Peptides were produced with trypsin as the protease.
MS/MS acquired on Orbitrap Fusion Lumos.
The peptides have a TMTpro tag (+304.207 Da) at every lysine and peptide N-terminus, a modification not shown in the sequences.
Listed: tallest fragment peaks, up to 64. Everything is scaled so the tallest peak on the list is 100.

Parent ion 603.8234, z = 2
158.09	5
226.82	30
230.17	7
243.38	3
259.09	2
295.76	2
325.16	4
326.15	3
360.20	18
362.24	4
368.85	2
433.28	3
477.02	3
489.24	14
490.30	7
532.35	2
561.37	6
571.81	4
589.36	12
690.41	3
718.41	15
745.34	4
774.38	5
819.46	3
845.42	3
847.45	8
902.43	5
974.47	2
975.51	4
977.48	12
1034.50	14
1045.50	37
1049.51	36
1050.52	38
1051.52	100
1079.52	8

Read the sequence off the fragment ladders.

A neutral mass of 1205.632 Da follows from the precursor at m/z 603.8234 with charge 2+.

y ions in order from the C-terminus, measured from water plus a proton (19.018):
y 360.20: +341.18 = unidentified residues
y 489.24: +129.04 = E
y 774.38: +285.14 = perhaps E + R, or V + W (order unknown)
y 845.42: +71.04 = A
Beyond the last y ion, up to the whole peptide (MH+): 361.22 = G with the terminal +304.21

We read the b series from the N-terminus, starting from a proton (1.007):
b1 362.24: +361.23 = G with the terminal +304.21
b2 433.28: +71.04 = A
b3 490.30: +57.02 = G
b4 589.36: +99.06 = V
b5 718.41: +129.05 = E
b6 847.45: +129.04 = E
b7 975.51: +128.06 = Q
What remains between the final b ion and the whole peptide (MH+, less water)? 213.12 = perhaps G + R, or N + V (order unknown)

Result: GAGVEEQ(213.12 Da), incomplete where a mass is shown.

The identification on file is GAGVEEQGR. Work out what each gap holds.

The gap of 213.12 is GR, calculated 213.123.
Peptide mass: 1205.633 Da (calculated).

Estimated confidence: 99%
Interpreted peaks: y1-NH3+ at 158.09, y3+ at 360.20, b1+ at 362.24, b2+ at 433.28, y4+ at 489.24, b3+ at 490.30, a4+ at 561.37, b4+ at 589.36, a5+ at 690.41, b5+ at 718.41, y7+ at 774.38, a6+ at 819.46, y8+ at 845.42, b6+ at 847.45, b7+ at 975.51